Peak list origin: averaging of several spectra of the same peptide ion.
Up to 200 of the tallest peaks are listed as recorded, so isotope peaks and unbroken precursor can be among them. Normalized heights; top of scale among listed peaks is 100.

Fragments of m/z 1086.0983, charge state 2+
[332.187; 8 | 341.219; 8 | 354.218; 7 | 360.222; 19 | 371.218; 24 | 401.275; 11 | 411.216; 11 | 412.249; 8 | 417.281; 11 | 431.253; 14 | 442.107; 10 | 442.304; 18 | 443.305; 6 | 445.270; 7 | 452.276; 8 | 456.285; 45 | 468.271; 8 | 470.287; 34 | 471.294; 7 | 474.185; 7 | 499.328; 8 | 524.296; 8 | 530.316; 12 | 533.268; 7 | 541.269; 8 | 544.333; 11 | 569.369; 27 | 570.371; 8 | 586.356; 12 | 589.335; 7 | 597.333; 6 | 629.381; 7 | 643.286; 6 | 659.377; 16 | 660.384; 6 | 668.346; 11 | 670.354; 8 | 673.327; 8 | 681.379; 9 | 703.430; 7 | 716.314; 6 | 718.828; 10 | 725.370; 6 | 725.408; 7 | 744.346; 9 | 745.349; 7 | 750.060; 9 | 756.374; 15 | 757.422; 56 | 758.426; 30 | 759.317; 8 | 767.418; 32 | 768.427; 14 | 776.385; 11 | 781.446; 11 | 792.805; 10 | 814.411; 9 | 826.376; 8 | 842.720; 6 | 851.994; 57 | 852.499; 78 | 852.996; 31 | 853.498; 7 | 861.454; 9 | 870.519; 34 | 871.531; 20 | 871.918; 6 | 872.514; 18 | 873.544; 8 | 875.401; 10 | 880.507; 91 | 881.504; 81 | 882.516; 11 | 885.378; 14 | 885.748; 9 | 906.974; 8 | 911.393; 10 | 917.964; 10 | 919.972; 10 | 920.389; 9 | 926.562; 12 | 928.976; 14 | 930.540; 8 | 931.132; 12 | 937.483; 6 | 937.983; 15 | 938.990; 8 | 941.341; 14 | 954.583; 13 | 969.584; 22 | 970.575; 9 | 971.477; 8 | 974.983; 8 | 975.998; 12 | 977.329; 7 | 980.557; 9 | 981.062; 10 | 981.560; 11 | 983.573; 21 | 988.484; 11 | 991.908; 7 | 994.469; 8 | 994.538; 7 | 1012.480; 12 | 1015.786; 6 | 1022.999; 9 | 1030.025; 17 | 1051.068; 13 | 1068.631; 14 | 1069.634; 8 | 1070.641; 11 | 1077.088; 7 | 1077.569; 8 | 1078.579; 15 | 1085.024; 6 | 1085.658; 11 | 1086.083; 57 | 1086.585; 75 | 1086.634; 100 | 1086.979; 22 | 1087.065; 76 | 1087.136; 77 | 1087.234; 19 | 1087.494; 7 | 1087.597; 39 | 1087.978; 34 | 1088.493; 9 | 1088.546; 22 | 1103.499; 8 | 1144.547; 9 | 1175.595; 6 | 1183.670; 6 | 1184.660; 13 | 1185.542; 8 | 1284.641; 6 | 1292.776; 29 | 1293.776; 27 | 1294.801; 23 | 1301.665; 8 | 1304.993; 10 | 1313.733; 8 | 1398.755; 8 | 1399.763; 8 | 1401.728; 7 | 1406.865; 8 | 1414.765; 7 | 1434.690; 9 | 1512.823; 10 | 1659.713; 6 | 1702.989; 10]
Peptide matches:
* ALLFVDNSGADVVLGMLPLAR	99%
Elemental formula: C98H163N25O28S | Order not shown by the fragments: A1-L3, S8-A10, G15-M16, P18-R21
Labelled peaks:
341.22	y3-H2O
360.22	LFV internal
417.28	a4
445.27	b4
456.29	y4
544.33	b5
569.37	y5
570.37	y5 13C
659.38	b6
660.38	b6 13C
756.37	b7-NH3
757.42	y7
758.43	y7 13C
814.41	y16(2+)
870.52	y8
871.53	y8 13C
928.98	y18-NH3(2+)
937.48	y18(2+)
969.58	y9
970.58	y9 13C
971.48	b10-NH3
988.48	b10
1068.63	y10
1069.63	y10 13C
1077.09	precursor-H2O(2+)
1077.57	precursor-NH3(2+)
1086.08	precursor(2+)
1086.59	precursor(2+) 13C
1103.50	b11
1183.67	y11
1185.54	b12-NH3
1284.64	b13-NH3
1301.67	b13
1398.76	y14
1399.76	y14 13C
1414.77	b14
1512.82	y15

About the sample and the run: Taxon: Zea mays. Acquired with CID fragmentation.